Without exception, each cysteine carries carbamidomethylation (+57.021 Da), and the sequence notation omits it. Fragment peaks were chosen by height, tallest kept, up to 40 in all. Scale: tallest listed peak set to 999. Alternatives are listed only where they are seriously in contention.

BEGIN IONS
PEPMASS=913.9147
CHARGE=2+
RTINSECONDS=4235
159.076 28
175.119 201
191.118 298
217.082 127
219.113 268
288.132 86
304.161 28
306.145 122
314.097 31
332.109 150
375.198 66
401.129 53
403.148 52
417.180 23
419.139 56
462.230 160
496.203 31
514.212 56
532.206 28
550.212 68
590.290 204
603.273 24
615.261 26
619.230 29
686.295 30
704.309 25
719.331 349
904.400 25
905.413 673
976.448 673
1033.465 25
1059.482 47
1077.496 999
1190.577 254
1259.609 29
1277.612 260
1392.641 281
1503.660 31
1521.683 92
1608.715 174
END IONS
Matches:
1. FASEDSLTAWEQSAER	near certain
Molecular formula: C78H115N21O30
Error: +1.6 ppm
Bonds covered: 14 of 15
Neutral mass: 1825.815 Da
Order taken from the database: F1-A2
Annotated peaks: int(AS) at 159.076, y1 at 175.119, a2 at 191.118, int(SE) at 217.082, b2 at 219.113, b3-H2O at 288.132, y2 at 304.161, b3 at 306.145, int(SED-H2O) at 314.097, int(SED) at 332.109, y3 at 375.198, int(ASED) at 403.148, b4-H2O at 417.180, int(SEDS) at 419.139, y4 at 462.230, b5-H2O at 532.206, b5 at 550.212, y5 at 590.290, b6-H2O at 619.230, y6 at 719.331, b9-H2O at 904.400, y7 at 905.413, y8 at 976.448, y9-H2O at 1059.482, y9 at 1077.496, y10 at 1190.577, y11-H2O at 1259.609, y11 at 1277.612, y12 at 1392.641, y13-H2O at 1503.660, y13 at 1521.683, y14 at 1608.715

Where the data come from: Organism of origin: Microbacterium sp. Sample details: strain: HG3. The enzyme used for digestion was trypsin. Instrument used: Q Exactive HF.